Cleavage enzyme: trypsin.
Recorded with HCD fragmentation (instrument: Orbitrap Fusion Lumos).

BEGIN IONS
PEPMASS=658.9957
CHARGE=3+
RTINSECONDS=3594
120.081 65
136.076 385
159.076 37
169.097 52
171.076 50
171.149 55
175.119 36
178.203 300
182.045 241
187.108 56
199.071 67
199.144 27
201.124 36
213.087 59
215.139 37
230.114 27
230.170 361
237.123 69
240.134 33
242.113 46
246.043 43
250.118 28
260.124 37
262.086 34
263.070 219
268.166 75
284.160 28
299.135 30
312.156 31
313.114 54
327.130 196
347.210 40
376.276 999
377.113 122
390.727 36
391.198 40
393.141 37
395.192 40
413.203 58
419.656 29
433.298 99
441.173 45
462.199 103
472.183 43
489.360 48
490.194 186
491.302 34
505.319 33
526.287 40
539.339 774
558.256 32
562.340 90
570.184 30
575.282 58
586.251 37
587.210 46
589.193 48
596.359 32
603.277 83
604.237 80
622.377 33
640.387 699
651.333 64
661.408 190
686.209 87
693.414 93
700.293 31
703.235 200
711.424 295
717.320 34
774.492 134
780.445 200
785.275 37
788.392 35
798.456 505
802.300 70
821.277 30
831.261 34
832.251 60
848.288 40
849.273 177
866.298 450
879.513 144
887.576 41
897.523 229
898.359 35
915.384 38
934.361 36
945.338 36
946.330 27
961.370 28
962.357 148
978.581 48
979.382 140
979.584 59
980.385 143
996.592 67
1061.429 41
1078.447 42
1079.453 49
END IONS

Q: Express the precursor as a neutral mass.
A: It is 1973.965 Da, since (m/z − 1.00728) × 3 gives that value.

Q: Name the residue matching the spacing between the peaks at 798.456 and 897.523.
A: A difference of 99.067 is observed; it matches valine (V), residue mass 99.068.

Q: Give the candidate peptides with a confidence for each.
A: DM[Oxidation]NPDNYLVVSATYK[TMT6plex]
Conf.: firm

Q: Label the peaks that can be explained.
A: 136.076: immonium Y | 159.076: internal SA | 169.097: internal VS-H2O | 171.149: internal VV-CO | 187.108: internal VS | 199.071: b2-CH4SO | 199.144: internal VV | 213.087: internal PD | 230.170: intact tag | 242.113: internal SAT-H2O | 260.124: internal SAT | 262.086: internal M[Oxidation]N | 263.070: b2 | 313.114: b3-CH4SO | 327.130: internal NPD | 347.210: y4-H2O²⁺ | 376.276: y1 | 377.113: b3 | 390.727: y5-H2O²⁺ | 391.198: internal NYL | 393.141: internal DNY | 441.173: internal NPDN | 490.194: internal PDNY | 539.339: y2 | 589.193: b5 | 603.277: internal PDNYL | 622.377: y3-H2O | 640.387: y3 | 686.209: b6-NH3 | 693.414: y4-H2O | 703.235: b6 | 711.424: y4 | 780.445: y5-H2O | 798.456: y5 | 802.300: b7-CH4SO | 848.288: b7-H2O | 849.273: b7-NH3 | 866.298: b7 | 879.513: y6-H2O | 897.523: y6 | 915.384: b8-CH4SO | 961.370: b8-H2O | 962.357: b8-NH3 | 978.581: y7-H2O | 979.382: b8 | 980.385: b8 isotope | 996.592: y7 | 1061.429: b9-NH3 | 1078.447: b9 | 1079.453: b9 isotope

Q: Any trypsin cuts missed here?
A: Zero.

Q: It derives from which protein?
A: Growth arrest-specific protein 2 (Gas2, P11862), residues 294 to 308.

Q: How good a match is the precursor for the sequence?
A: Error +2.3 ppm vs. calculated m/z 658.9942.

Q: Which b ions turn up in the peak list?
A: b2, b3, b5, b6, b7, b8 and b9.